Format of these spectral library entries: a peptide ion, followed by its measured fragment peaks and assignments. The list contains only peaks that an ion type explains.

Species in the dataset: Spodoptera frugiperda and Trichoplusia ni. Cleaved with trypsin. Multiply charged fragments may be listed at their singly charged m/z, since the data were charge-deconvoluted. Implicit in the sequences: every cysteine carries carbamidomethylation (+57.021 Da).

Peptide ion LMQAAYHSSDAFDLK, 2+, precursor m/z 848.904
110.072 52 imm. H
120.081 30 imm. F
129.102 92 y1-H2O+
130.086 52 y1-NH3+
136.076 35 imm. Y
147.113 92 y1+
172.108 11 int QA-CO
200.103 26 int QA
217.137 64 a2+
225.100 12 int HS
242.186 10 y2-H2O+
245.132 24 b2+
260.107 23 int MQ
260.197 100 y2+
271.141 16 int QAA
301.130 16 int YH
331.142 20 int MQA
334.141 10 int DAF
372.168 8 int AYH
373.191 33 b3+
375.225 19 y3+
402.182 8 int MQAA
443.207 7 int AAYH
444.230 19 b4+
515.269 9 b5+
593.330 27 y5+
678.333 7 b6+
787.390 8 a7+
795.390 23 y7+
815.388 16 b7+
882.421 54 y8+
1019.478 49 y9+
1104.486 12 b10+
1182.546 36 y10+
1253.585 29 y11+
1324.614 22 y12+
1434.671 18 y13-H2O+
1437.615 24 b13+
Estimated confidence: 0.99

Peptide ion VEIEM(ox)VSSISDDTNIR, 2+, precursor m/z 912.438
158.092 2 y1-NH3+
175.119 21 y1+
187.108 3 int VS
200.139 2 int NI-CO
201.123 22 a2+
215.139 7 int EI-CO
216.098 3 int TN
219.116 9 int M(ox)V-CO
225.123 3 int EI-H2O
228.134 3 int NI
229.118 57 b2+
243.133 11 int EI
247.111 8 int M(ox)V
259.074 12 int EM(ox)-H2O
277.085 19 int EM(ox)
288.203 5 y2+
329.183 3 int TNI
334.141 3 int M(ox)VS
342.202 10 b3+
358.142 10 int EM(ox)V-H2O
376.152 8 int EM(ox)V
390.169 14 int IEM(ox)
402.245 2 y3+
443.250 2 a4+
471.246 7 b4+
489.237 4 int IEM(ox)V
503.294 30 y4+
554.282 3 b5-CH4SO+
618.323 25 y5+
653.349 7 b6-CH4SO+
717.354 3 b6+
733.349 9 y6+
740.380 3 b7-CH4SO+
820.380 51 y7+
933.467 20 y8+
1002.487 2 y9-H2O+
1020.496 37 y9+
1089.517 5 y10-H2O+
1090.511 7 y10-NH3+
1107.527 100 y10+
1188.556 12 b11-H2O+
1206.595 40 y11+
1289.632 18 y12-CH4SO+
1353.632 7 y12+
1418.669 9 y13-CH4SO+
1482.664 3 y13+
1531.755 4 y14-CH4SO+
1823.876 8 p+
Estimated confidence: 0.99

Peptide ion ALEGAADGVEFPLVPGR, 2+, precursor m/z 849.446
120.081 9 imm. F
157.134 25 a2+
175.119 23 y1+
185.129 18 b2+
200.103 4 int GAA
240.098 3 int EGA-H2O
258.109 9 int EGA
312.166 10 y3-NH3+
329.148 7 int EGAA
329.193 100 y3+
371.192 5 b4+
414.237 4 a5+
428.260 9 y4+
442.228 5 b5+
638.398 27 y6+
785.468 17 y7+
914.511 18 y8+
1013.581 4 y9+
1070.600 20 y10+
1185.629 14 y11+
1256.663 14 y12+
1384.720 7 y14+
Estimated confidence: 0.99

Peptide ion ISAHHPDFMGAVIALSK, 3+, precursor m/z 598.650
110.072 46 imm. H
120.081 76 imm. F
129.102 44 y1-H2O+
130.086 27 y1-NH3+
147.113 49 y1+
173.129 26 a2+
183.113 15 b2-H2O+
201.123 100 b2+
216.134 9 y2-H2O+
228.134 8 int GAV
234.145 26 y2+
296.135 18 int SAH
347.229 15 y3+
418.267 21 y4+
433.193 18 int SAHH
518.283 14 a5+
531.354 16 y5+
546.279 13 b5+
630.418 9 y6+
758.358 32 b7+
758.478 22 y8+
877.429 19 a8+
905.428 22 b8+
1093.489 10 b10+
1164.524 16 b11+
1248.661 12 y12+
1263.594 11 b12+
Estimated confidence: 0.99

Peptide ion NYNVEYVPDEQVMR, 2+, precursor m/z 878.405
112.087 7 imm. R-NH3
136.076 100 imm. Y
158.092 12 y1-NH3+
175.119 61 y1+
250.119 29 a2+
261.086 11 b2-NH3+
278.113 63 b2+
375.131 9 b3-NH3+
392.157 27 b3+
491.225 9 b4+
533.286 7 y4+
603.242 7 b5-NH3+
662.330 39 y5+
874.407 90 y7+
973.480 27 y8+
1136.540 39 y9+
1265.578 49 y10+
1364.653 13 y11+
Estimated confidence: 0.99